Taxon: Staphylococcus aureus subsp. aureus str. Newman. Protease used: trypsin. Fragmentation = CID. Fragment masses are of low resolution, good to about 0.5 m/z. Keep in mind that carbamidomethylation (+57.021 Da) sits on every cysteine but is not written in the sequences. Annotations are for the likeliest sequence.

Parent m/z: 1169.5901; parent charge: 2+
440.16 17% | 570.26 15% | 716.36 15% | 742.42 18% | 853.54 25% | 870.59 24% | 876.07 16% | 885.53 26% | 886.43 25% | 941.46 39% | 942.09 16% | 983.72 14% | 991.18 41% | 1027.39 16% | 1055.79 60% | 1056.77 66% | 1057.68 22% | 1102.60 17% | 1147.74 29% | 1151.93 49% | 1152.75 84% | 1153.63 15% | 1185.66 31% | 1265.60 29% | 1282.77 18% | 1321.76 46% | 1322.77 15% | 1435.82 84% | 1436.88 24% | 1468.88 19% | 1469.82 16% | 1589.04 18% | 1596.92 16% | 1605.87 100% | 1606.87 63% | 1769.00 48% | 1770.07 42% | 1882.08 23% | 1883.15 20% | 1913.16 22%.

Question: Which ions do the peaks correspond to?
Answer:
ion	m/z
y7	742.42
y8	870.59
y10	1056.77
y11	1185.66
y12	1321.76
y13	1435.82
y15	1605.87
y16	1769.00
y17	1882.08
y17^2	941.46
y18^2	991.18
y19^2	1055.79
b5	570.26
b11	1282.77
b13	1468.88
b14	1596.92
b17	1913.16
y8-NH3	853.54
y16-H2O^2	876.07
b4-NH3	440.16
b6-NH3	716.36
b8-H2O	885.53
b18-H2O^2	983.72
y10 iso1	1057.68
y13 iso1	1436.88
b13 iso1	1469.82
y15 iso1	1606.87
y16 iso1	1770.07
y17 iso1	1883.15

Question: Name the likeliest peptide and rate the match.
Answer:
- NNEVLYGINK[Label:13C(6)15N(2)]EGEQCGVASLK[Label:13C(6)15N(2)] (99%)

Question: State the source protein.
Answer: Uncharacterized protein SAV1921 (SAV1921, Q99SW6), residues 47 to 67.

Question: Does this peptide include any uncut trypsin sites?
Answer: There are none.

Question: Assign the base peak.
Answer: m/z 1605.87 is y15: the last 15 residues (GINKEGEQCGVASLK), charge 1+.